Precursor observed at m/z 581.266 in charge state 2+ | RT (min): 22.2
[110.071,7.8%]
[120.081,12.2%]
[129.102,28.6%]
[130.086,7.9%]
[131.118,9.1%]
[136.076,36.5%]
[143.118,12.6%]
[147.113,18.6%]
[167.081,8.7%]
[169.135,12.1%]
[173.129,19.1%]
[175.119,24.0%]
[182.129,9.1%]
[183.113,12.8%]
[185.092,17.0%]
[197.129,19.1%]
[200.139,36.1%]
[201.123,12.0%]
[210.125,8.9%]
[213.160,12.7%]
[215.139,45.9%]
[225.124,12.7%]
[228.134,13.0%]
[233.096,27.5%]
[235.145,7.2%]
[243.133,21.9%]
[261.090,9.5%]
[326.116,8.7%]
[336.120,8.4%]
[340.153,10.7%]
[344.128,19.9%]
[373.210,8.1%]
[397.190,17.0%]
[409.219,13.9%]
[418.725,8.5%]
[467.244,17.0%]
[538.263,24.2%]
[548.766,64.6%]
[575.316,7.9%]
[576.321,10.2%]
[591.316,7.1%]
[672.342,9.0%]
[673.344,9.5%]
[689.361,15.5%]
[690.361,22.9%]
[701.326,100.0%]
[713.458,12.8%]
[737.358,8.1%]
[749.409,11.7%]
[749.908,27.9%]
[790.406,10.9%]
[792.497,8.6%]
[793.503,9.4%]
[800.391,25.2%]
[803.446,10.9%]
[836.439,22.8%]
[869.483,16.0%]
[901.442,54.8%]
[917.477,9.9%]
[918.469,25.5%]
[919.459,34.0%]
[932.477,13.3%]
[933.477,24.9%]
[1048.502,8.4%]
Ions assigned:
175.119	y1 +R
409.219	y3 +AY
538.263	y4 +E
701.326	y5 +Y
800.391	y6 +V
901.442	y7 +T
261.090	b2 +EM
344.128	b3-H2O
233.096	a2
136.076	immonium Y
Best candidate: EMTVYEAYR
Chance of being right: 99%
Modified residues: none
Monoisotopic mass: 1160.5172 Da
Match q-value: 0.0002
Residues the ladder does not order: E1-M2, A7-Y8

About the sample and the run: The sample was obtained from Scophthalmus maximus. Experimental condition: material: liver lipid droplets; time: 48 hours post-injection; treatment: PBS injection (control). The proteins had been digested by trypsin. The peptide ions were fragmented by HCD; the mass spectrometer was Q Exactive HF.